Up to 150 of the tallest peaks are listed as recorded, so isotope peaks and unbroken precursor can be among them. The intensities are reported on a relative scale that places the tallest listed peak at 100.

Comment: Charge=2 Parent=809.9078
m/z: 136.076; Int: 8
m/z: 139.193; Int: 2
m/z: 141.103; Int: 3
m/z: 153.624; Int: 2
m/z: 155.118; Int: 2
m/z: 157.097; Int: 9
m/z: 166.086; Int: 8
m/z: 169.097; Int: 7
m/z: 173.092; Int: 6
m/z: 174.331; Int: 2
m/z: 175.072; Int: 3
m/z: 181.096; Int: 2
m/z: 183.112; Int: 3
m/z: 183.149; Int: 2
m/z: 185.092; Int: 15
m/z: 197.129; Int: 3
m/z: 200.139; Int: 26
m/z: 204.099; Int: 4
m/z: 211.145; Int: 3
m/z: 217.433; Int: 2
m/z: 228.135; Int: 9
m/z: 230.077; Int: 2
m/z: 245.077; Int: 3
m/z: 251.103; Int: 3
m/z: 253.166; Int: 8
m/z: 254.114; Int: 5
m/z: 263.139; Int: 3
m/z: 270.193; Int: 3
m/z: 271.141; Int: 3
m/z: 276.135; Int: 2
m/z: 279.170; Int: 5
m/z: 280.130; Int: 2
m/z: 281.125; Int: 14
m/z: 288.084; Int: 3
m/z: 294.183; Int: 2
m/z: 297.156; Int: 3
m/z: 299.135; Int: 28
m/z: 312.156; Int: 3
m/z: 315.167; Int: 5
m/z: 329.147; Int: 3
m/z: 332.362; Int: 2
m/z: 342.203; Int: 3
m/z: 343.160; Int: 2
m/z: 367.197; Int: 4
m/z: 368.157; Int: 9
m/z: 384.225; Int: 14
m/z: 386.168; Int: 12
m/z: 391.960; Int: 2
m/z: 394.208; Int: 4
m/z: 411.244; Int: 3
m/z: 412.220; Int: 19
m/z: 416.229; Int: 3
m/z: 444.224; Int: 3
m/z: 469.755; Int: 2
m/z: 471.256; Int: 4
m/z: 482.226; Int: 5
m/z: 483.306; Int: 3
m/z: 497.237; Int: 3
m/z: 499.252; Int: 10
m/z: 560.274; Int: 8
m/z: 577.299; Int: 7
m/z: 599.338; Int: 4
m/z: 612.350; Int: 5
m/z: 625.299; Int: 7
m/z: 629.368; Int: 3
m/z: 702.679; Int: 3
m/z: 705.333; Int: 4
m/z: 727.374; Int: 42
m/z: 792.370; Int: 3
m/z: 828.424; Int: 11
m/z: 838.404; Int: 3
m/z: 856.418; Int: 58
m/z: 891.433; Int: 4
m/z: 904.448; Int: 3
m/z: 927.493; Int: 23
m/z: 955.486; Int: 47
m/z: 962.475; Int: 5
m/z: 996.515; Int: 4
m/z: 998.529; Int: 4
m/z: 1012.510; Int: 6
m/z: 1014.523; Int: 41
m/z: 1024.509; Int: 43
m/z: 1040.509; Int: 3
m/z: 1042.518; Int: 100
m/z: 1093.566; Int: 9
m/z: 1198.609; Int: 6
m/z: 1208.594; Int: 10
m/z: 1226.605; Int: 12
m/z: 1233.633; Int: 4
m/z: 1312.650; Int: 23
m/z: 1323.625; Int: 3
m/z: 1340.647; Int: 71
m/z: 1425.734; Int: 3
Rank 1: IRVNEDEVSPSNIF
Match probability: 99%
Not ruled out: none
Modified residues: none; Calculated monoisotopic mass: 1617.7999 Da; Precursor mass error: +0.7 ppm; Bond coverage: 10 of 13; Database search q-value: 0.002; Protein's organism: Caenorhabditis elegans; Observed mass: 1617.801 Da; Cleavage: one end was not made by the enzyme
Peaks accounted for: 166.086 (y1); 279.170 (y2); 577.299 (y5); 270.193 (b2); 483.306 (b4); 612.350 (b5); 727.374 (b6); 856.418 (b7); 955.486 (b8); 1042.518 (b9); 1226.605 (b11); 1340.647 (b12); 560.274 (y5-17); 253.166 (b2-17); 838.404 (b7-18); 1024.509 (b9-18); 1208.594 (b11-18); 1323.625 (b12-17); 828.424 (a7); 927.493 (a8); 1014.523 (a9); 1198.609 (a11); 1312.650 (a12); 157.097 (internal SP-28); 185.092 (internal SP); 200.139 (internal NI-28); 228.135 (internal NI); 245.077 (internal ED); 281.125 (internal PSN-18); 297.156 (internal SNI-18); 299.135 (internal PSN); 315.167 (internal SNI); 343.160 (internal VNE); 386.168 (internal SPSN); 412.220 (internal PSNI)

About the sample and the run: Origin (species): Caenorhabditis elegans. Experimental condition: strain: syp-4::ha(ie29); gfp::cosa-1(meIs8); genotype: HA-tagged SYP-4, GFP-tagged COSA-1; material: meiotic nuclei from germline; time: young adult (48 hours after L1); medium: peptone-enriched nematode growth medium with E. coli OP50; treatment: bait: anti-HA antibody (SYP-4::HA); extract: anti-HA immunoprecipitation, in-gel digestion. Proteins were proteolysed with chymotrypsin.